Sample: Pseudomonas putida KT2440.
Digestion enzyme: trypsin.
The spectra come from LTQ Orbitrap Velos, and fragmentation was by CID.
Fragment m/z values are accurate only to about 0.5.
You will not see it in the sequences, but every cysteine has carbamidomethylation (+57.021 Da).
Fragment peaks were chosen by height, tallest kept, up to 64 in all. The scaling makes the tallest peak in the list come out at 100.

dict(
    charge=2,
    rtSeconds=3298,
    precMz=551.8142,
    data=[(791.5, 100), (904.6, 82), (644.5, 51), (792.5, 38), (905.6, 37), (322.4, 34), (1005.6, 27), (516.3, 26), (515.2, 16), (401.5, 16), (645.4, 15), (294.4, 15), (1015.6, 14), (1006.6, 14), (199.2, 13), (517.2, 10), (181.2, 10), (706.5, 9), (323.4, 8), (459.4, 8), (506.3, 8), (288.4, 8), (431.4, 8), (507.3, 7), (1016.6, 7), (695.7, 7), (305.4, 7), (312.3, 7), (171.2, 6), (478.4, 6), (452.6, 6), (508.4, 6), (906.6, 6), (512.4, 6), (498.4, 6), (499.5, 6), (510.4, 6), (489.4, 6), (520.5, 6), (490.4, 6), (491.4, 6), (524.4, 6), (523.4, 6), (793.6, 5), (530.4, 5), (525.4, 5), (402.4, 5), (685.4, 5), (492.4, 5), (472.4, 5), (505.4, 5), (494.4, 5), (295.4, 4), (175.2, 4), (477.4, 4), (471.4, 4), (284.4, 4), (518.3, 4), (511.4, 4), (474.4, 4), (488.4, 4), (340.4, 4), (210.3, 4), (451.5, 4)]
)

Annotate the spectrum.
791.5 y6 | 904.6 y7 | 644.5 y5 | 792.5 y6 isotope | 905.6 y7 isotope | 1005.6 y8 | 401.5 y3 | 645.4 y5 isotope | 1006.6 y8 isotope | 199.2 b2 | 181.2 b2-H2O | 459.4 b4 | 288.4 y2 | 312.3 b3 | 171.2 a2 | 512.4 y4-H2O | 530.4 y4 | 402.4 y3 isotope | 685.4 b6-NH3 | 175.2 y1

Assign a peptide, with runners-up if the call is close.
PTIFNEIIR
Posterior probability: 99%

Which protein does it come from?
Uncharacterized protein (PP_5464, A0A140FW13), residues 2 to 10.

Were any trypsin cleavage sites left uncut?
The peptide contains none.